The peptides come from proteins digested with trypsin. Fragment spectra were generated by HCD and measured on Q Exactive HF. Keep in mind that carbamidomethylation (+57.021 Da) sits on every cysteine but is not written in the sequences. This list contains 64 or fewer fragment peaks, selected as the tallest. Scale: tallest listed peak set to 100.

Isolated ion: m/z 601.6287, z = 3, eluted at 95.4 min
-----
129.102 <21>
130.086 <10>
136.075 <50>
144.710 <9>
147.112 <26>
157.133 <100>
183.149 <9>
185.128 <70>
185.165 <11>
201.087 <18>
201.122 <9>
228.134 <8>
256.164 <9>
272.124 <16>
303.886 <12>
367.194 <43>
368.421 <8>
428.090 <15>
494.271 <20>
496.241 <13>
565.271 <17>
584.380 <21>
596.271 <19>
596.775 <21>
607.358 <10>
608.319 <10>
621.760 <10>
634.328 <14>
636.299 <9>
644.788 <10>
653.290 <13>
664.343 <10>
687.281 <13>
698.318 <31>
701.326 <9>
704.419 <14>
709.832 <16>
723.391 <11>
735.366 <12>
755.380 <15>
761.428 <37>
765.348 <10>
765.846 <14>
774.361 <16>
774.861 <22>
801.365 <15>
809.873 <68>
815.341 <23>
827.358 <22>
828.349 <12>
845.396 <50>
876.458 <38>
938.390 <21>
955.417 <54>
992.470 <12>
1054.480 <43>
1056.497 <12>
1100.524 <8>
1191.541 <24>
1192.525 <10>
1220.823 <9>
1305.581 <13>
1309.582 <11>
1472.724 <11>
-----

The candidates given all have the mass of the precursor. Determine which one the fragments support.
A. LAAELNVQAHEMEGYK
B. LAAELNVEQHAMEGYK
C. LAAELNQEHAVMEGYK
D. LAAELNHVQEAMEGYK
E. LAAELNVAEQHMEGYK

Answer: D (LAAELNHVQEAMEGYK).

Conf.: very strong, 99%
Marked peaks: 147.112 is y1, 367.194 is y3, 496.241 is y4, 698.318 is y6, 827.358 is y7, 955.417 is y8, 1054.480 is y9, 1191.541 is y10, 596.271 is y10++, 1305.581 is y11, 653.290 is y11++, 709.832 is y12++, 774.361 is y13++, 809.873 is y14++, 845.396 is y15++, 185.128 is b2, 256.164 is b3, 129.102 is y1-H2O, 130.086 is y1-NH3, 938.390 is y8-NH3, 644.788 is y11-NH3++, 701.326 is y12-NH3++, 765.348 is y13-H2O++, 765.846 is y13-NH3++, 801.365 is y14-NH3++, 157.133 is a2, 201.087 is int. AE, 228.134 is int. LN, 272.124 is int. AAE, 136.075 is imm. Y, 596.775 is y10++ isotope, 774.861 is y13++ isotope